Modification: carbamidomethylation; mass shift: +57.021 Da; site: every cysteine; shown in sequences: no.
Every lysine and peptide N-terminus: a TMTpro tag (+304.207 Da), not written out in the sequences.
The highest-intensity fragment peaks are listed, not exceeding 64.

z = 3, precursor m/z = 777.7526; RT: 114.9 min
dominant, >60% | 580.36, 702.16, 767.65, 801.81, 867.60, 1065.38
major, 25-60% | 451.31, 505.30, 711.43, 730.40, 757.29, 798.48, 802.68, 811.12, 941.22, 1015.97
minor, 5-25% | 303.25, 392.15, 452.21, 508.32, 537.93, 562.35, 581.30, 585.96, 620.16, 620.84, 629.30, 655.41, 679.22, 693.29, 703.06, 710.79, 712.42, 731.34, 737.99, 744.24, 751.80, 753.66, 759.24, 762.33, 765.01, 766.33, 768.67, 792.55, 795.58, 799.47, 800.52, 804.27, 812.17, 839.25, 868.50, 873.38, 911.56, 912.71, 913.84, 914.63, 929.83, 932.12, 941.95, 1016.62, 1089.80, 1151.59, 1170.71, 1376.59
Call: SIGPAPSQQSYLSMEK - 99%
Elemental formula: C90[13C]14H169N21[15N]4O32S
Precursor error: -3.3 ppm
Bond coverage: 12 of 15
Protein match: Methylcrotonoyl-CoA carboxylase subunit alpha, mitochondrial (MCCC1, Q96RQ3)
Position in protein: 97-112
Order taken from the database: P4-A5, P6-S7
Fragment matches: 580.36 is y2, 702.16 is b11-H2O^2+, 767.65 is b12^2+, 867.60 is b14-H2O^2+, 801.81 is y11^2+ or b13-H2O^2+, 451.31 is y1, 811.12 is b13^2+, 730.40 is b5, 711.43 is y3, 941.22 is b15^2+, 798.48 is y4, 505.30 is b2, 581.30 is y2 iso1, 911.56 is y5, 799.47 is y4 iso1, 585.96 is b9^2+, 914.63 is b7, 731.34 is b5 iso1, 710.79 is b11^2+, 452.21 is y1 iso1, 562.35 is b3, 792.55 is y11-H2O^2+, 629.30 is b10^2+, 537.93 is y6^2+, 392.15 is b1, 1170.71 is b9, 932.12 is b15-H2O^2+

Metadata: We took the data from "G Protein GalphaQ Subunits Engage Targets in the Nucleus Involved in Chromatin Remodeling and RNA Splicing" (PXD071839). The sample was sourced from Homo sapiens. Conditions of this sample: strain: HEK293A; material: cells; extract: streptavidin pulldown of biotinylated proteins; multiplexed conditions: Galphaq(Q209L)-TurboID, Galphaq(wild type)-TurboID, TurboID-CaaX control. Digestion protease: trypsin. How were the spectra acquired? On Orbitrap Fusion, using CID. Expect fragment mass errors of up to 0.5 m/z.